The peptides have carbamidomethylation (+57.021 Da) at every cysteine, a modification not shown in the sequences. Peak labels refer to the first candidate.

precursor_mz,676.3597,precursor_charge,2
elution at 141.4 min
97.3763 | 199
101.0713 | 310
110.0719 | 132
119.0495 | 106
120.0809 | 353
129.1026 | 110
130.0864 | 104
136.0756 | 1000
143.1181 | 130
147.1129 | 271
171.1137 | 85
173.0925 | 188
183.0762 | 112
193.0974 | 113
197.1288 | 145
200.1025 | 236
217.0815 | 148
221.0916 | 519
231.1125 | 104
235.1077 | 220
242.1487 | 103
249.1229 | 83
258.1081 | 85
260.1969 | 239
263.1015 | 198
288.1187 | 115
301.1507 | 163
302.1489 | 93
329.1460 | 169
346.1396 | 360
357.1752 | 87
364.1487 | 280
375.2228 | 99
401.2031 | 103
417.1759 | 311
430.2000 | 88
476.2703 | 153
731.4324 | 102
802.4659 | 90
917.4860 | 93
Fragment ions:
147.1129: y1
260.1969: y2
375.2228: y3
476.2703: y4
731.4324: y7
802.4659: y8
917.4860: y9
221.0916: b2
129.1026: y1-H2O
130.0864: y1-NH3
193.0974: a2
258.1081: internal DAA
288.1187: internal TDA
329.1460: internal DAAA
401.2031: internal LTDA
136.0756: Y immonium
Top hit: YGLTDAAALTDLK
Confidence in the match: confident, 99%
Modified residues: none
Theoretical neutral mass: 1350.7031 Da
Intensity explained: 44%
Backbone bonds with an ion: 8 of 12
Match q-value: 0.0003
Protein: Flagellar associated protein (CHLRE_02g081050v5, A0A2K3E0J7)
Location: 360-372
Observed mass: 1350.705 Da
Cleavage: one end was not made by the enzyme

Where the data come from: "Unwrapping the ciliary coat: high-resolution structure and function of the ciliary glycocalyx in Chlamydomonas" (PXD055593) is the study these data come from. Taxonomy: Chlamydomonas reinhardtii. The study characterises the ciliary glycocalyx of Chlamydomonas reinhardtii, whose main component is the mucin-like glycoprotein FMG1B, using cryo-EM, cryo-ET and proteomics, and compares wild type with fmg1b and fmg1a-fmg1b mutants. The runs deposited here are in-source CID LC-MS/MS analyses of isolated cilia from the wild-type strain, used to identify N-glycosites of FMG1B. For digestion, trypsin was used. Spectra were acquired by HCD fragmentation; the instrument was Q Exactive HF.